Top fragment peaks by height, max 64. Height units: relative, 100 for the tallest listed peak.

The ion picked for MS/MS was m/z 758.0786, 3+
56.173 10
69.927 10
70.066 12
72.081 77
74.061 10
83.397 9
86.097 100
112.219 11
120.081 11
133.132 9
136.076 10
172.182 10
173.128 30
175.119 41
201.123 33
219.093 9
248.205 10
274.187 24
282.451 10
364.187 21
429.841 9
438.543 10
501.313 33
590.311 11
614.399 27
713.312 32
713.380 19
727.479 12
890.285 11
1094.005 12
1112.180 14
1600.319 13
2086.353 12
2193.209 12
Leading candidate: TVYVGNLPAEASVDELLNLVR
Confidence in the match: high, 90%
Mass error: +1.3 ppm | Precursor neutral mass: 2271.214 Da | Order taken from the database: T1-V2, V4-E15, N18-L19
Fragment matches: 175.119: y1, 274.187: y2, 501.313: y4, 614.399: y5, 727.479: y6, 201.123: b2, 364.187: b3, 74.061: a1, 173.128: a2, 70.066: imm P, 72.081: imm V, 86.097: imm L/I, 136.076: imm Y

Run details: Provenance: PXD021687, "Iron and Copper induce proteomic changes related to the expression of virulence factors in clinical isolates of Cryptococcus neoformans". The sample was taken from Cryptococcus neoformans VNI. The sample: strain: clinical isolate 2807 (VNI); material: cytoplasmic protein extract of yeast cells; medium: minimal medium. Peptides were produced with trypsin as the protease. The spectra were recorded on Q Exactive HF.